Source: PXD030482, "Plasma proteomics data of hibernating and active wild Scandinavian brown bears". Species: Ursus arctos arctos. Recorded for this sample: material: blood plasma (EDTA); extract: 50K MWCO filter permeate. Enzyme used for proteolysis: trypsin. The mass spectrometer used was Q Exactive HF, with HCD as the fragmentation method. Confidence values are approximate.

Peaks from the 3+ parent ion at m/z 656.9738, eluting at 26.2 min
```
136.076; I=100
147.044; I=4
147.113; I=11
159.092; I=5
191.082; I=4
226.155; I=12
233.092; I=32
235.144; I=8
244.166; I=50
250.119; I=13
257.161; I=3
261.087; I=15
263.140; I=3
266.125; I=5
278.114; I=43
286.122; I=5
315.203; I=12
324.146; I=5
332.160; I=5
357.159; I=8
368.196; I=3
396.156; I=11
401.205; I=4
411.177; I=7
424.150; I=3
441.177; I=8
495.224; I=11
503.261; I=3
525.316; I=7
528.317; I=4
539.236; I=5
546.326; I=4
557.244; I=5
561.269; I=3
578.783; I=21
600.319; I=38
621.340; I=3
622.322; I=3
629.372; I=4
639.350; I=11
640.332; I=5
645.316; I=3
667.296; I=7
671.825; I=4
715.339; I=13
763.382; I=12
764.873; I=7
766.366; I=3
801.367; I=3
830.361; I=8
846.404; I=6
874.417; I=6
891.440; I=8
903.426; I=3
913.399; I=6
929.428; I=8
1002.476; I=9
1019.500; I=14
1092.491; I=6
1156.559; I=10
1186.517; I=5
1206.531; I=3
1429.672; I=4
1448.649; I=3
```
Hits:
1) YNYVSWHQQYPGMAPK	near certain, 99%
Mods: none
Error: +0.4 ppm
Share of listed intensity explained: 74%
Fragment ions: imm(Y) 136.076; y1 147.113; imm(W) 159.092; y2-18 226.155; internal YV-28 235.144; y2 244.166; a2 250.119; b2-17 261.087; internal YV 263.140; internal HQ 266.125; b2 278.114; internal PGM 286.122; y3 315.203; internal WH 324.146; internal PGMA 357.159; internal SWH 411.177; b3-17 424.150; b3 441.177; y5 503.261; internal SWHQ 539.236; internal HQQY 557.244; y10(2+) 578.783; y6 600.319; y11(2+) 671.825; y12(2+) 715.339; y7 763.382; y13(2+) 764.873; y14(2+) 846.404; y8-17 874.417; y8 891.440; y15(2+) 903.426; y9-17 1002.476; y9 1019.500; y10 1156.559; b9 1206.531; y12 1429.672; b11-18 1448.649